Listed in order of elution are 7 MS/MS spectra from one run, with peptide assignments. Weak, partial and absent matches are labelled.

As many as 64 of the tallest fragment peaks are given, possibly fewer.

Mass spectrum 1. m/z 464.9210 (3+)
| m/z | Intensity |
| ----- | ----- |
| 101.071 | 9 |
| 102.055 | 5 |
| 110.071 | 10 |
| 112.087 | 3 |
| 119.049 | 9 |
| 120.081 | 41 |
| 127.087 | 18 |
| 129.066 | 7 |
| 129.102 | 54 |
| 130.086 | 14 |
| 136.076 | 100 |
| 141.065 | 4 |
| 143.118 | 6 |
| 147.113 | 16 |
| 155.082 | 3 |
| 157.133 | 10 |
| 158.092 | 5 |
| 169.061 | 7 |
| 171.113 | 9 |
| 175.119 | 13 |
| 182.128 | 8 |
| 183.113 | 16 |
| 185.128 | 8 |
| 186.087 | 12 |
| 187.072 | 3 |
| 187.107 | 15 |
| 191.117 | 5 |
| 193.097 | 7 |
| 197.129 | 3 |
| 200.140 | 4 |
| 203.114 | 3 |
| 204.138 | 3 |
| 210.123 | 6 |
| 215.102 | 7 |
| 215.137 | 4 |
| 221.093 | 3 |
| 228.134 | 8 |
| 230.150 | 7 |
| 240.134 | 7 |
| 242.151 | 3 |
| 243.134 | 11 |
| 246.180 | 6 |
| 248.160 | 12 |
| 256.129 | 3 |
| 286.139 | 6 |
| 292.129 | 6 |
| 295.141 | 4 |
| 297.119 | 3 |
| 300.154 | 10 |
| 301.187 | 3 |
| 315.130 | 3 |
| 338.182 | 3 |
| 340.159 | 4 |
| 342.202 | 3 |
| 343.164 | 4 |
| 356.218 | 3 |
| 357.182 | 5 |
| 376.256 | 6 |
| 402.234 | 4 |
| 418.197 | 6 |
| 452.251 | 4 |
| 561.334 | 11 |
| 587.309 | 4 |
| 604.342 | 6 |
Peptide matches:
  LADVAGYVGQK(+43.01)TK (confidence 0.80)
Fragment assignments:
m/z 147.113: y1
m/z 248.160: y2
m/z 604.342: y5
m/z 185.128: b2
m/z 300.154: b3
m/z 129.102: y1-H2O
m/z 130.086: y1-NH3
m/z 230.150: y2-H2O
m/z 402.234: y3-NH3
m/z 587.309: y5-NH3
m/z 452.251: b5-H2O
m/z 157.133: a2
m/z 228.134: internal VAG
m/z 286.139: internal ADV
m/z 292.129: internal AGY
m/z 343.164: internal DVAG
m/z 101.071: Q immonium
m/z 136.076: Y immonium

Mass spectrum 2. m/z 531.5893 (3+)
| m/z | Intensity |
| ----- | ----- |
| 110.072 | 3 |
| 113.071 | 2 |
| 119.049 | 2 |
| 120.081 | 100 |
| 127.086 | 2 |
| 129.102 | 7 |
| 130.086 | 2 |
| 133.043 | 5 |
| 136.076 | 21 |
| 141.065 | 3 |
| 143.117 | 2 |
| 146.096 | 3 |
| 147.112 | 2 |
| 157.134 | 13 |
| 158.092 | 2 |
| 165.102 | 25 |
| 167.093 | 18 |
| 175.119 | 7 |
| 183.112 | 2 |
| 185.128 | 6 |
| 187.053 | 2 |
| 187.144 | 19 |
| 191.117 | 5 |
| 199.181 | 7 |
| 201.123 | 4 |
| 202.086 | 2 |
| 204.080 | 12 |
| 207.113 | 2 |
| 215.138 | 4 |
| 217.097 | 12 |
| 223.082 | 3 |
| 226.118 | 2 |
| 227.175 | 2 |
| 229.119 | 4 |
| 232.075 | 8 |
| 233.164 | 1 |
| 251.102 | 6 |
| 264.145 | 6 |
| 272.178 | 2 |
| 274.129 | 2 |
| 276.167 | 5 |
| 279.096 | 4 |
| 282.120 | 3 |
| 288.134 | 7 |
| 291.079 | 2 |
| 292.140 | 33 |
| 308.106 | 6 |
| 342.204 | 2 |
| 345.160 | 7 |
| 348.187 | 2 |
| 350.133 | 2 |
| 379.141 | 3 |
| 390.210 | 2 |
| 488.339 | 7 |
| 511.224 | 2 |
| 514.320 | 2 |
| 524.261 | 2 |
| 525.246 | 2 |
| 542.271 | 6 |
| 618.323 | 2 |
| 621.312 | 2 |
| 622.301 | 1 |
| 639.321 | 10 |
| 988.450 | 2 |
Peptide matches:
  FC(+57.02)ALIDYAPH(+57.02)SNK (confidence 0.75)
Fragment assignments:
m/z 147.112: y1
m/z 348.187: y3
m/z 542.271: y4
m/z 639.321: y5
m/z 988.450: y8
m/z 308.106: b2
m/z 379.141: b3
m/z 129.102: y1-H2O
m/z 130.086: y1-NH3
m/z 524.261: y4-H2O
m/z 525.246: y4-NH3
m/z 621.312: y5-H2O
m/z 622.301: y5-NH3
m/z 342.204: internal LID
m/z 345.160: internal C(+57.02)AL
m/z 350.133: internal DYA
m/z 110.072: H immonium
m/z 120.081: F immonium
m/z 133.043: C(cam) immonium
m/z 136.076: Y immonium

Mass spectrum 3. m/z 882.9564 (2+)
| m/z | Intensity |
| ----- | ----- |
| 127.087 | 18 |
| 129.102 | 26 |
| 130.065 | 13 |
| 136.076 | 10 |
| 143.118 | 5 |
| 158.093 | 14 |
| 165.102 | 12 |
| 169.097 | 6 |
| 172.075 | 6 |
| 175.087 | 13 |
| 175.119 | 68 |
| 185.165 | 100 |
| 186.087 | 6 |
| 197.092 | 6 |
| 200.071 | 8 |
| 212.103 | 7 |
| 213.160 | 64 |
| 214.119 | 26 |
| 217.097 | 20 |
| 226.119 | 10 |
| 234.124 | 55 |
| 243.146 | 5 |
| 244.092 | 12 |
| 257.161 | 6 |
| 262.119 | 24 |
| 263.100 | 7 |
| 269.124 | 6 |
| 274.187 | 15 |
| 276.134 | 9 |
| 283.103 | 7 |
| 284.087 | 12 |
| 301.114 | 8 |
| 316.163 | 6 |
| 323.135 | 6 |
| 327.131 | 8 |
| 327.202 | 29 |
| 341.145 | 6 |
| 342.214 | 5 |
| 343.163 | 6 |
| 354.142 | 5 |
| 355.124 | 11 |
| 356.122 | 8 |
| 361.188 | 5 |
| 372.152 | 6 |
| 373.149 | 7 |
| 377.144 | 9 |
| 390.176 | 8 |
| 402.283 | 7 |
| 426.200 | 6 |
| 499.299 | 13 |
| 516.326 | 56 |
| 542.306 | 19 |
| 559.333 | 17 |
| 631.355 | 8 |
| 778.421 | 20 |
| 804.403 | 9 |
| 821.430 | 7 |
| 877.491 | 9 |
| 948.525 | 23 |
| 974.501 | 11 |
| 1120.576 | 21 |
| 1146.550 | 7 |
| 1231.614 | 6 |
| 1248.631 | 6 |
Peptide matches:
  IVNC(+57.02)QGNTVFDNKVR picked at isotope +1 (confidence 0.90)
Intensity explained: 47%
Residues whose order the peaks leave open: I1-V2, C4-T8
Fragment assignments:
m/z 175.119: y1
m/z 274.187: y2
m/z 402.283: y3
m/z 516.326: y4
m/z 631.355: y5
m/z 778.421: y6
m/z 877.491: y7
m/z 213.160: b2
m/z 327.202: b3
m/z 158.093: y1-NH3
m/z 257.161: y2-NH3
m/z 499.299: y4-NH3
m/z 185.165: a2
m/z 186.087: internal QG
m/z 214.119: internal VN
m/z 243.146: internal NK
m/z 342.214: internal NKV
m/z 377.144: internal FDN

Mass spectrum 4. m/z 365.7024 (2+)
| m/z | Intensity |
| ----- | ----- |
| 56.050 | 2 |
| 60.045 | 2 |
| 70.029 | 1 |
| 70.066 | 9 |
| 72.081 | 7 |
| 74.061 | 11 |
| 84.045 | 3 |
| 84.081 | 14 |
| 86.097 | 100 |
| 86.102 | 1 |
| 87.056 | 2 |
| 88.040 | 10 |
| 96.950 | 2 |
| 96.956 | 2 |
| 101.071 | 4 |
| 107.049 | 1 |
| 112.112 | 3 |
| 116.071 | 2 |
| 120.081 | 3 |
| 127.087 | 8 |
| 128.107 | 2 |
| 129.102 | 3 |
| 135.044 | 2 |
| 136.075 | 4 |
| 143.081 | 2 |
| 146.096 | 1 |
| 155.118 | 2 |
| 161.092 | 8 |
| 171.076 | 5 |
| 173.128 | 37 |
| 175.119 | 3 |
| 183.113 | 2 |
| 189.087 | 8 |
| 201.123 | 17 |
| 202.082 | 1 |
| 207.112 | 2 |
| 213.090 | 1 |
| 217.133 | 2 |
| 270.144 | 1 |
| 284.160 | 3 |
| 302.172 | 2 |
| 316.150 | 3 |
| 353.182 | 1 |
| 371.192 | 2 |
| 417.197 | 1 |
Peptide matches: no confident match

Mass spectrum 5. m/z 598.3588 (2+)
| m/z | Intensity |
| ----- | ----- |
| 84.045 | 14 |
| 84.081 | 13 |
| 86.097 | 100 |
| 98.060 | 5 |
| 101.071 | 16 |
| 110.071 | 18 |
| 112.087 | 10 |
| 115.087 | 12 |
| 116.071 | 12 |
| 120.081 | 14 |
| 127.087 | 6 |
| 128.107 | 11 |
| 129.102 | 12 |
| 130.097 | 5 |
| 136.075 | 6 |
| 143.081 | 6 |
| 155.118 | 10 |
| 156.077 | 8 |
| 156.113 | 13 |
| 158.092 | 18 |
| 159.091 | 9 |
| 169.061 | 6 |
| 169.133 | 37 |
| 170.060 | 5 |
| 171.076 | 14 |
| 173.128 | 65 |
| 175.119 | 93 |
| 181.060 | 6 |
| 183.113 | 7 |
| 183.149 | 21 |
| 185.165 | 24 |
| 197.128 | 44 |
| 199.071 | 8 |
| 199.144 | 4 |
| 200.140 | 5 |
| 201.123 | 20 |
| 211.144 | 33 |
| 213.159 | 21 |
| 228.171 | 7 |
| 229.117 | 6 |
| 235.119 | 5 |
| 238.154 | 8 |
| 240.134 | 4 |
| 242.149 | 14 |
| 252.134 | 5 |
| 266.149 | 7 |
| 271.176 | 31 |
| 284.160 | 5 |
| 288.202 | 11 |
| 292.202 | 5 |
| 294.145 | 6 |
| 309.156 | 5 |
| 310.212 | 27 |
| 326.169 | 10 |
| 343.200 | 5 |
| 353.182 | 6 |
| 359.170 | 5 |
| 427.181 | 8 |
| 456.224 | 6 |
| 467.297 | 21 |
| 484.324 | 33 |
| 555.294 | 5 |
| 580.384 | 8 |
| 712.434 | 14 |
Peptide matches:
  TVT(-18.01)SLDLPVLR (confidence 0.80)
  T(-18.01)VTSLDLPVLR (confidence 0.05)
Fragment assignments for the leading candidate:
m/z 175.119: y1
m/z 288.202: y2
m/z 484.324: y4
m/z 712.434: y6
m/z 201.123: b2
m/z 284.160: b3
m/z 158.092: y1-NH3
m/z 271.176: y2-NH3
m/z 467.297: y4-NH3
m/z 580.384: y5-NH3
m/z 183.113: b2-H2O
m/z 266.149: b3-H2O
m/z 353.182: b4-H2O
m/z 173.128: a2
m/z 143.081: internal T(-18.01)S-CO
m/z 169.133: internal PV-CO
m/z 171.076: internal T(-18.01)S
m/z 183.149: internal LP-CO
m/z 185.165: internal VL-CO
m/z 197.128: internal PV
m/z 211.144: internal LP
m/z 213.159: internal VL
m/z 229.117: internal LD
m/z 310.212: internal LPV
m/z 326.169: internal DLP
m/z 86.097: L/I immonium
m/z 112.087: R-NH3 immonium

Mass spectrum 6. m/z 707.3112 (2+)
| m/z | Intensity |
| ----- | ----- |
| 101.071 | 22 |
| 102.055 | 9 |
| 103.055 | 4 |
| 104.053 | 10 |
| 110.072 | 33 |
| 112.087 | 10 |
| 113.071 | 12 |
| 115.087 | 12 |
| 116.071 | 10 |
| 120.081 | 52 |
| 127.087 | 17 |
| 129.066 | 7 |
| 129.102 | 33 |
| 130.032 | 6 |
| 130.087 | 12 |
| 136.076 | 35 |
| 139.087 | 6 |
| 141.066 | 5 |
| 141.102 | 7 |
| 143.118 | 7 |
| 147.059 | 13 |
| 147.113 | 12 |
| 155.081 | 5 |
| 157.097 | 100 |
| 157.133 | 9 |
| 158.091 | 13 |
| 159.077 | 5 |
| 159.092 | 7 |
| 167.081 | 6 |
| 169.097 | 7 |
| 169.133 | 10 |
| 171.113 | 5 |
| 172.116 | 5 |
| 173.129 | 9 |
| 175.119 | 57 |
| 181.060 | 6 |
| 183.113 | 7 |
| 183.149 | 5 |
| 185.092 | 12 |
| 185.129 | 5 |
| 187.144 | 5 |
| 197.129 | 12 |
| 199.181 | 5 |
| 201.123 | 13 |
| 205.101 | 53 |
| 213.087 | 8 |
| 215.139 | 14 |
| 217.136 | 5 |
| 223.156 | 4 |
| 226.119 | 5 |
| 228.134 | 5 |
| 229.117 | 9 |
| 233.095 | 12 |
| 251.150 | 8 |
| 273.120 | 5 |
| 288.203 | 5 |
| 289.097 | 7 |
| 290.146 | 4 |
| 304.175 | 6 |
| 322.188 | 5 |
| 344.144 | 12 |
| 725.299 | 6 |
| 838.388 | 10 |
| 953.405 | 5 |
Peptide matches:
  TMLDDLC(+71.04)NFDR (confidence 0.70)
Fragment assignments:
m/z 175.119: y1
m/z 290.146: y2
m/z 725.299: y5
m/z 838.388: y6
m/z 953.405: y7
m/z 233.095: b2
m/z 158.091: y1-NH3
m/z 273.120: y2-NH3
m/z 205.101: a2
m/z 344.144: internal LDD
m/z 104.053: M immonium
m/z 112.087: R-NH3 immonium
m/z 120.081: F immonium

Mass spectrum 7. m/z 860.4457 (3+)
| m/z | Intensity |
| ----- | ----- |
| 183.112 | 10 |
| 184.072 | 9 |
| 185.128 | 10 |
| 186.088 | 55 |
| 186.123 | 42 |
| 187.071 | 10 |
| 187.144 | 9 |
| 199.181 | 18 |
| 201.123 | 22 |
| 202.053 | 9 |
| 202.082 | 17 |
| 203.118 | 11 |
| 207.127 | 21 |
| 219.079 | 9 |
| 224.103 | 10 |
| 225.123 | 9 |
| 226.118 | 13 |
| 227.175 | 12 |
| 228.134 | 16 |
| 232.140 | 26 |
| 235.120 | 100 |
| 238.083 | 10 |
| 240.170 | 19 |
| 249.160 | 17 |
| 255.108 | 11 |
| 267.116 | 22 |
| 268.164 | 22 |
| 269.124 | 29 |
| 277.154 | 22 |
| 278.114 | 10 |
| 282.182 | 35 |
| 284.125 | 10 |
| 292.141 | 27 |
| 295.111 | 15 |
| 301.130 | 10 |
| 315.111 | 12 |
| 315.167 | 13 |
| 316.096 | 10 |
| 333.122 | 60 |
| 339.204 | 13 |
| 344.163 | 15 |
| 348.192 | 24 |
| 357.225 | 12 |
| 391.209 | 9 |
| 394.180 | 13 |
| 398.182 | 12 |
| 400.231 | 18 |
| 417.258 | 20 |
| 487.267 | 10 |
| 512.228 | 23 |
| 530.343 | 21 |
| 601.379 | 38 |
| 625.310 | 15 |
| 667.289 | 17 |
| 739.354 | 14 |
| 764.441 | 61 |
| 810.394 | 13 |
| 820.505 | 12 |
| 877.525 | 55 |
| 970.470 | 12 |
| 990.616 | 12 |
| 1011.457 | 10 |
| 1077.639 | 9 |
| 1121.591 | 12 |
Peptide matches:
  NAM(+15.99)FVPHYNLNANSIIYALK(+57.02)GR (confidence 0.20)
  NAM(+15.99)FVPHYNLNANSILYALK(+57.02)GR (confidence 0.20)
Fragment assignments for the leading candidate:
m/z 232.140: y2
m/z 417.258: y3
m/z 530.343: y4
m/z 601.379: y5
m/z 764.441: y6
m/z 877.525: y7
m/z 990.616: y8
m/z 1077.639: y9
m/z 186.088: b2
m/z 333.122: b3
m/z 400.231: y3-NH3
m/z 269.124: b3-CH4SO
m/z 315.111: b3-H2O
m/z 316.096: b3-NH3
m/z 398.182: b7-H2O++
m/z 315.167: internal NSI
m/z 348.192: internal IYA
m/z 394.180: internal M(+15.99)FV
m/z 512.228: internal PHYN
m/z 625.310: internal PHYNL
m/z 739.354: internal PHYNLN

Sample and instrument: Protease used: trypsin. How were the ions fragmented? By HCD.